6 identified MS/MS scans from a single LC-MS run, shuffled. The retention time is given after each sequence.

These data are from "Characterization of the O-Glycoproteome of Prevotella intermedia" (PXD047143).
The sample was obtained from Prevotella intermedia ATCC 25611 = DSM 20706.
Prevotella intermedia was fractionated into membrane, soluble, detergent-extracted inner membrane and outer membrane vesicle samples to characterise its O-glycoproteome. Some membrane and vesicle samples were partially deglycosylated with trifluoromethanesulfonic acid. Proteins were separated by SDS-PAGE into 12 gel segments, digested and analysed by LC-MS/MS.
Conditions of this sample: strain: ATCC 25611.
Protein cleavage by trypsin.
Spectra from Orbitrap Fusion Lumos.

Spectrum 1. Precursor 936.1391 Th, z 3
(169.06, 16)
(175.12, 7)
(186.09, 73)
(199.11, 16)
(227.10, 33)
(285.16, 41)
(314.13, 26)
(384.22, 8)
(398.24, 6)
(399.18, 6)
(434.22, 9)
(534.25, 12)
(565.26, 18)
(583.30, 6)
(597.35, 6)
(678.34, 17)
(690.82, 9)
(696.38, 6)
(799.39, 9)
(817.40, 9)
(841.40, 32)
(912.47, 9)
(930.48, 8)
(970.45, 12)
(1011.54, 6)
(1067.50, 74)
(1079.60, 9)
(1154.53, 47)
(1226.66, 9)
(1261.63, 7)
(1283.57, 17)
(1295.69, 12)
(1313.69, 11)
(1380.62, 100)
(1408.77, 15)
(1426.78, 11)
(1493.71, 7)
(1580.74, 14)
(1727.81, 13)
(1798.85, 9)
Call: GQVVLLNFHAFSLPESPEYIMQMR
Confidence in the match: 99%
Not ruled out: none found
Ion assignments: 1380.62 y11, 1067.50 y8, 186.09 b2, 1154.53 y9, 285.16 b3, 227.10 int PE, 841.40 y6, 314.13 int PES, 565.26 y4, 678.34 y5, 1283.57 y10, 169.06 b2-17, 199.11 int PE-28, 1408.77 b13-18, 1580.74 y13, 1727.81 y14, 1295.69 b12-18, 970.45 y7, 534.25 y8^2, 1313.69 b12, 1426.78 b13, 1079.60 b10, 1798.85 y15, 690.82 y11^2, 1226.66 b11, 434.22 y3, 384.22 b4, 1493.71 y12, 175.12 y1, 1261.63 y21^2, 399.18 int NFH
RT: 56.0 min

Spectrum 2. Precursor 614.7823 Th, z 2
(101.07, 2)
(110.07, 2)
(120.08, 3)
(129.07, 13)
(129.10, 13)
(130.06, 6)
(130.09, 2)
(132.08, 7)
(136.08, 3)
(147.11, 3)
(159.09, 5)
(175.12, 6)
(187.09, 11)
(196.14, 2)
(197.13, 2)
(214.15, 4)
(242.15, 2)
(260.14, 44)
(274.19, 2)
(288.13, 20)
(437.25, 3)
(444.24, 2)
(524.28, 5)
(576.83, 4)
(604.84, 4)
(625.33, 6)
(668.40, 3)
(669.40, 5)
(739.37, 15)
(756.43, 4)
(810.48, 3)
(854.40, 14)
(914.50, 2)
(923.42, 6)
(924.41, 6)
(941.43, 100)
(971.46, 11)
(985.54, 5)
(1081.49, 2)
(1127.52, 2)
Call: TWSDNTSYVR
Confidence in the match: 99%
Not ruled out: none found
Ion assignments: 941.43 y8, 260.14 a2, 288.13 b2, 739.37 y6, 854.40 y7, 625.33 y5, 175.12 y1, 924.41 y8-17, 923.42 y8-18, 159.09 W immonium, 524.28 y4, 136.08 Y immonium, 437.25 y3, 274.19 y2, 1127.52 y9
RT: 29.6 min

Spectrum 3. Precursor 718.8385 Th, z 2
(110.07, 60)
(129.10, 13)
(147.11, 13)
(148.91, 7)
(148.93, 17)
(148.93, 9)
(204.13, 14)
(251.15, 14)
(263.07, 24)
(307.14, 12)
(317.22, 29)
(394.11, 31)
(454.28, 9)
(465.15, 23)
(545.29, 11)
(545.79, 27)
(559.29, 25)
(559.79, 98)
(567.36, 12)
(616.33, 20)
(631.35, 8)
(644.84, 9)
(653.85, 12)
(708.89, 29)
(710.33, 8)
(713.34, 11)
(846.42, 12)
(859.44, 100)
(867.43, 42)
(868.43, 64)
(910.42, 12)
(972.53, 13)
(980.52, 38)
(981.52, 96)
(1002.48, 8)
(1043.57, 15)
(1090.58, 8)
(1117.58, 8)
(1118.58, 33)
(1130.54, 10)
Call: M(ox)DMALPMGQGNKK
Confidence in the match: 95%
Not ruled out: none found
Ion assignments: 859.44 y8, 394.11 b3, 263.07 b2, 465.15 b4, 1043.57 y10, 972.53 y9, 129.10 y1-18, 147.11 y1, 631.35 y6
Apparently also in the isolation window: RPQIEQDLHIGK [z=2] - 204.13 y2, 317.22 y3, 454.28 y4, 567.36 y5, 867.43 b7, 980.52 b8, 1117.58 b9
RT: 27.1 min

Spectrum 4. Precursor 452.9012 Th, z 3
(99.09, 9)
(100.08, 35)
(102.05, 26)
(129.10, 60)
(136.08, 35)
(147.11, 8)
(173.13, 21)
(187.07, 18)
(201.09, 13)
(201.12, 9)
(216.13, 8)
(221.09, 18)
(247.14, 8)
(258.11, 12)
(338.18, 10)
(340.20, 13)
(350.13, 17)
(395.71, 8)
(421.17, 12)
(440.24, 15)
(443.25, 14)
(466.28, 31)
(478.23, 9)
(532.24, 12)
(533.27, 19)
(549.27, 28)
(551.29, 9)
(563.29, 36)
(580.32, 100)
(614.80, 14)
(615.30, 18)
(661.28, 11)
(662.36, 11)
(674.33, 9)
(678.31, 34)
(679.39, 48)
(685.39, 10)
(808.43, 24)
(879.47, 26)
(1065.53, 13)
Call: KYGEAEVNYRK
Confidence in the match: 99%
Not ruled out: none found
Ion assignments: 580.32 y4, 129.10 y1-18, 679.39 y5, 563.29 y4-17, 136.08 Y immonium, 678.31 b6, 466.28 y3, 549.27 b5, 102.05 E immonium, 879.47 y7, 808.43 y6, 533.27 y9^2, 615.30 y10^2 M+1, 221.09 int YG, 187.07 int GE, 350.13 int YGE, 440.24 y7^2, 614.80 y10^2, 201.09 int EA, 340.20 y5^2, 1065.53 y9, 421.17 int YGEA, 532.24 b5-17, 258.11 int GEA, 662.36 y5-17, 661.28 b6-17, 478.23 b4, 147.11 y1, 395.71 y6-18^2
RT: 20.4 min

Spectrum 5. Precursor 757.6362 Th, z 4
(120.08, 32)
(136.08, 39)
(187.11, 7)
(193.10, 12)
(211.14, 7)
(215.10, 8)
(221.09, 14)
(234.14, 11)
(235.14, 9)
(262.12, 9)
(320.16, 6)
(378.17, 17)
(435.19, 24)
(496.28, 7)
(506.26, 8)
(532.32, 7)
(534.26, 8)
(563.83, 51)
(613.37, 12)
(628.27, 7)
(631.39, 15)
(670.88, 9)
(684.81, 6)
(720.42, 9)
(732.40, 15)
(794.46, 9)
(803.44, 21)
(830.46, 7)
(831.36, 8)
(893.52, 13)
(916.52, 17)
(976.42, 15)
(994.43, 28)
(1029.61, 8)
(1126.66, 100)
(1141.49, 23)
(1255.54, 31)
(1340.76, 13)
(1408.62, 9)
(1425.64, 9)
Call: SGTVFHDSYFNLGYVDVPLLAHVYVSK
Confidence in the match: 99%
Not ruled out: none found
Ion assignments: 1126.66 y10, 563.83 y10^2, 136.08 Y immonium, 120.08 F immonium, 1255.54 b11, 994.43 b9, 435.19 int GYVD, 1141.49 b10, 803.44 y7, 916.52 y8, 378.17 int YVD, 631.39 int PLLAHV, 976.42 b9-18, 732.40 y6, 221.09 int GY, 1340.76 y12, 613.37 y11^2, 193.10 int GY-28, 234.14 y2, 262.12 int FN, 670.88 y12^2, 720.42 y13^2, 1408.62 b13-17, 1425.64 b13, 1029.61 y9, 831.36 b8, 215.10 int VD, 496.28 y4, 211.14 int PL, 532.32 int PLLAH, 830.46 y15^2, 187.11 int VS, 628.27 b11^2, 684.81 b12^2, 320.16 int GYV
RT: 53.0 min

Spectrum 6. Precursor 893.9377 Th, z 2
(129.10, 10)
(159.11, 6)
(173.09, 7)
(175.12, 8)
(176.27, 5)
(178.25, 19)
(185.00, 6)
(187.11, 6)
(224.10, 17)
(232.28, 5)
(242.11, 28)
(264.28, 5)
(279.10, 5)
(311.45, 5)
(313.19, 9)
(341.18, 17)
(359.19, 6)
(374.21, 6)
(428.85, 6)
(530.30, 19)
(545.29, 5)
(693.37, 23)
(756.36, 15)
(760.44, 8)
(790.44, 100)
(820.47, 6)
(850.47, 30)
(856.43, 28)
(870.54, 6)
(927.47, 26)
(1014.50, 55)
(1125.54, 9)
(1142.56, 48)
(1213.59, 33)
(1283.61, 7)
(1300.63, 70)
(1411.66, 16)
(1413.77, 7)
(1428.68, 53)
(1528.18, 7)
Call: ATSVQSAQSAYYGVQAR
Confidence in the match: 99%
Not ruled out: none found
Ion assignments: 1300.63 y12, 1014.50 y9, 1428.68 y13, 1142.56 y10, 1213.59 y11, 242.11 b3-18, 856.43 y7, 927.47 y8, 693.37 y6, 530.30 y5, 341.18 b4-18, 1411.66 y13-17, 1125.54 y10-17, 175.12 y1, 1283.61 y12-17, 173.09 b2, 359.19 b4, 374.21 y3, 159.11 int SV-28, 187.11 int SV
RT: 30.7 min